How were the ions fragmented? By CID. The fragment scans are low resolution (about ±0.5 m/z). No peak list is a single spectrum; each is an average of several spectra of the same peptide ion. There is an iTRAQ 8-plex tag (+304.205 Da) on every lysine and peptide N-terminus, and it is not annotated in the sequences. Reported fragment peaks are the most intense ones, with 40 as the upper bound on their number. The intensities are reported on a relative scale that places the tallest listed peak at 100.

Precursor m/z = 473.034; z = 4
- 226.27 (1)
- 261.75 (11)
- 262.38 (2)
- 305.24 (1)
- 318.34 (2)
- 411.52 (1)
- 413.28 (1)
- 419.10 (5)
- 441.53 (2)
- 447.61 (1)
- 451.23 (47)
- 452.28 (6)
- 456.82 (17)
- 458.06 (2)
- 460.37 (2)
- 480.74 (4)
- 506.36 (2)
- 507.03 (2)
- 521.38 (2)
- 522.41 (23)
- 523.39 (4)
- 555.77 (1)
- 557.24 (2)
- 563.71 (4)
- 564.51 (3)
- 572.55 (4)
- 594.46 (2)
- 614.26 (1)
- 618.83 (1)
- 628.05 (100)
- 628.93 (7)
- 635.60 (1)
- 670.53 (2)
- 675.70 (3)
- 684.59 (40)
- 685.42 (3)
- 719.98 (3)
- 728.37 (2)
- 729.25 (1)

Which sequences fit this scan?
- M(ox)IHPIVDQLAK (almost certain, 99%)

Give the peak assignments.
451.23 y1
522.41 y2
261.75 y2(2+)
318.34 y3(2+)
456.82 b5(2+)
628.05 b8(2+)
684.59 b9(2+)
523.39 y2 M+1